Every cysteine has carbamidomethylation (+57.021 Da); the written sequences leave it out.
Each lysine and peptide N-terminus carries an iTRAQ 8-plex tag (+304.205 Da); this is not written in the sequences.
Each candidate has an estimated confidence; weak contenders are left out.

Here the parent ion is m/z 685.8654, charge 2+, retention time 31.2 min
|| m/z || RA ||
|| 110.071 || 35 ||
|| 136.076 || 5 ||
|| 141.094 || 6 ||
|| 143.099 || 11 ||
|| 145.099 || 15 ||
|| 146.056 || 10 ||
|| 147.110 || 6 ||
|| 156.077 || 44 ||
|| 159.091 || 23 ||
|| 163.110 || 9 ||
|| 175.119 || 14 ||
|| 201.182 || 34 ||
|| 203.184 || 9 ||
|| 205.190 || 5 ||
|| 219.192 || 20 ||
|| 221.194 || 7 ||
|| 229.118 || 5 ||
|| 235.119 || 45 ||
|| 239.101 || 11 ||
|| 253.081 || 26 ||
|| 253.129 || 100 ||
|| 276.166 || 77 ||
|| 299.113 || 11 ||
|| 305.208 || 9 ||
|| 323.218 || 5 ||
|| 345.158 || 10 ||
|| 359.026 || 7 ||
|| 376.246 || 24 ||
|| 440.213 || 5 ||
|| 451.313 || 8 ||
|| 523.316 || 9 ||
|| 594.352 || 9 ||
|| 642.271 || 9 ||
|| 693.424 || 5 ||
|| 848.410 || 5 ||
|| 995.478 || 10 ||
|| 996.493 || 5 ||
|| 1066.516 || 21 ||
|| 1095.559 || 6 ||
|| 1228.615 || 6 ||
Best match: AFAVSEADTR
Est. probability: 99%
Mods: only the fixed ones; Chemical formula: C52[13C]7H95N16[15N]O20; Theoretical neutral mass: 1369.7144 Da; Matched intensity: 23%; Bond coverage: 6 of 9; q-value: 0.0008; Protein match: Niemann-Pick C1 protein (C7M84_023735, A0A423U359); Position in protein: 1360-1369; Protein's organism: Penaeus vannamei; Observed mass: 1369.716 Da; Residues whose order the peaks leave open: S5-D8
Assignments:
175.119 → y1
276.166 → y2
848.410 → y8
995.478 → y9
376.246 → b1
523.316 → b2
594.352 → b3
693.424 → b4
1095.559 → b8

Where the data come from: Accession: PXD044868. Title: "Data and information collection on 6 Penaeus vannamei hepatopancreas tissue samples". Sample species: Penaeus vannamei. The sample: material: hepatopancreas; treatment: white spot syndrome virus infection; time: 12 h post infection. Protease for the digest: trypsin. The peptides were measured on Q Exactive HF.